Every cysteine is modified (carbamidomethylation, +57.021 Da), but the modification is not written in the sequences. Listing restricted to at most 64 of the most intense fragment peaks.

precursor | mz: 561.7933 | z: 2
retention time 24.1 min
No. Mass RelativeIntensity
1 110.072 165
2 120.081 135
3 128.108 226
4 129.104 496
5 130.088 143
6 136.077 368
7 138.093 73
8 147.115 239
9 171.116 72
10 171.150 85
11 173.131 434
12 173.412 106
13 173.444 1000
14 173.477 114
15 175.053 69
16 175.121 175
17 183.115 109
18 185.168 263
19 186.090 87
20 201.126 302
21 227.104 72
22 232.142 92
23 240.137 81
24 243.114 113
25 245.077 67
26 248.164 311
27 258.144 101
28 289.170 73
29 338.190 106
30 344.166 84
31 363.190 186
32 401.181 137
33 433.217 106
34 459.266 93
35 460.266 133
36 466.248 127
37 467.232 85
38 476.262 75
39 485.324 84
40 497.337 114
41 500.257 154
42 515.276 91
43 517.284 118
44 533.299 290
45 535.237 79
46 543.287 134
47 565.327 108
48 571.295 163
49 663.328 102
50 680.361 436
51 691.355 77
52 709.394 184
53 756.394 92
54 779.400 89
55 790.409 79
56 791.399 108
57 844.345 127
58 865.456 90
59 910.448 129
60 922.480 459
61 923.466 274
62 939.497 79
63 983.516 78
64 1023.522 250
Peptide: VTGGQFGIDTK (confidence 50%); or VTGGQFGLDTK (confidence 50%)
Assigned peaks (best match):
129.104  y1-H2O+
922.480  y9+
680.361  y6+
173.131  a2+
248.164  y2+
201.126  b2+
533.299  y5+
1023.522  y10+
147.115  y1+
363.190  y3+
130.088  y1-NH3+
120.081  F immonium
183.115  b2-H2O+
791.399  y7-NH3+
433.217  y8++
663.328  y6-NH3+
258.144  b3+
515.276  y5-H2O+
865.456  y8+
240.137  b3-H2O+
790.409  y7-H2O+

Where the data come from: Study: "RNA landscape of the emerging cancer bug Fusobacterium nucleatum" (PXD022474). Species: Fusobacterium nucleatum subsp. nucleatum ATCC 23726. Sample conditions: strain: ATCC 23726. Protein cleavage by trypsin. Mass spectrometer: Orbitrap Fusion. Fragmentation method: HCD.